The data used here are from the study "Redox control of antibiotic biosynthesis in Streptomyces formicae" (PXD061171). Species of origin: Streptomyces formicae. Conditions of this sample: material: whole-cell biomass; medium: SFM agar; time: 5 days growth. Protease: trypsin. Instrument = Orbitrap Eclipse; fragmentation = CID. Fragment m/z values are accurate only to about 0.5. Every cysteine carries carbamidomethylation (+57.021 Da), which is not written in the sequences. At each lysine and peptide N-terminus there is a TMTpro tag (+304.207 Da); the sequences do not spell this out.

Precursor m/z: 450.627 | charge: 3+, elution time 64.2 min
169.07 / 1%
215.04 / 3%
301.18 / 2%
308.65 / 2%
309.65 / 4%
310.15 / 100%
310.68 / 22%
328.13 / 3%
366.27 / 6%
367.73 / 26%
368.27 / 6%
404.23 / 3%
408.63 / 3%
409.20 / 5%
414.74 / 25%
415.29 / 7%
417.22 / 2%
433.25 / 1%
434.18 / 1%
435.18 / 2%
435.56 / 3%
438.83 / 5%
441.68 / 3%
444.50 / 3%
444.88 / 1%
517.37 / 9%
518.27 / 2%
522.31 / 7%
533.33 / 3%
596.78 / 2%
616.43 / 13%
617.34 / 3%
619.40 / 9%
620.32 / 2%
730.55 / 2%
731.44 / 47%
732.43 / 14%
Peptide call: VIVDPAK
How sure: 99%
Other contenders: nothing close
Mods: only the fixed ones
Intensity explained: 76%
Bonds covered: 5 of 6
Protein match: Putative nucleotide sugar-1-phosphate transferase (KY5_7127, A0A291QL22)
Organism: Streptomyces formicae
Peak labels:
- 522.31: y2
- 619.40: y3
- 310.15: y3²⁺
- 367.73: y4²⁺
- 417.22: y5²⁺
- 404.23: b1
- 517.37: b2
- 616.43: b3
- 731.44: b4
- 366.27: b4²⁺
- 414.74: b5²⁺
- 518.27: b2 iso1
- 617.34: b3 iso1
- 620.32: y3 iso1
- 732.43: b4 iso1